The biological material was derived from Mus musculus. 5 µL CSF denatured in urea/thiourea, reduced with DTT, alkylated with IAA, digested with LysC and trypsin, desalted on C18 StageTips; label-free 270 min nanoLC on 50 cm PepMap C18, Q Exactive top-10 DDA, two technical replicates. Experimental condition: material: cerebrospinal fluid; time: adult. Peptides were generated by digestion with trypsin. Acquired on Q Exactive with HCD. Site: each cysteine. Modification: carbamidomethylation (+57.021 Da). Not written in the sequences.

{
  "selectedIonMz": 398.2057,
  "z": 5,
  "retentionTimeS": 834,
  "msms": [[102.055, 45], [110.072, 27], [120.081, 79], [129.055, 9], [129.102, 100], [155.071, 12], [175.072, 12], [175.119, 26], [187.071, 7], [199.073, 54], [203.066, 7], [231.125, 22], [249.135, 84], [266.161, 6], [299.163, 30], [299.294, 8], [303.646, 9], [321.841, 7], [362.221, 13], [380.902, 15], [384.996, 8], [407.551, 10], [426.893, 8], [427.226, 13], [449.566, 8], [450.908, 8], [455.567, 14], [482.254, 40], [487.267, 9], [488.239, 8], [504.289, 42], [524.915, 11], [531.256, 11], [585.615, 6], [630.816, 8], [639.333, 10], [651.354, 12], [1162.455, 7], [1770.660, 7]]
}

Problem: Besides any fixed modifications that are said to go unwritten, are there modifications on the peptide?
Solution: No reportable modification.

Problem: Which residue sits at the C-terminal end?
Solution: The residue is arginine (R).

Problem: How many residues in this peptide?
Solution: The peptide has 17 residues.

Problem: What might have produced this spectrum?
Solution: KHIEDSGEKPNTFSNKR [near certain]

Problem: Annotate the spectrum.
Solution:
- 102.055: imm(E)
- 110.072: imm(H)
- 120.081: imm(F)
- 175.072: internal-DS-CO
- 175.119: y1+
- 187.071: internal-GE
- 203.066: internal-DS
- 249.135: b2-NH3+
- 266.161: b2+
- 303.646: b5-NH3++
- 321.841: y8+++
- 362.221: b3-NH3+
- 407.551: y10+++
- 455.567: y12+++
- 482.254: y8++
- 487.267: y4-NH3+
- 504.289: y4+
- 630.816: y11-NH3++
- 639.333: y11++
- 651.354: y5+

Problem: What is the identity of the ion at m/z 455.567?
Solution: The peak at m/z 455.567 is y12+++: the last 12 residues (SGEKPNTFSNKR), charge 3+.

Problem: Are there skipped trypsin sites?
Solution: Missed cleavages: 2; C-terminal to K1 and K16.

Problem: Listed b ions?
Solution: b2.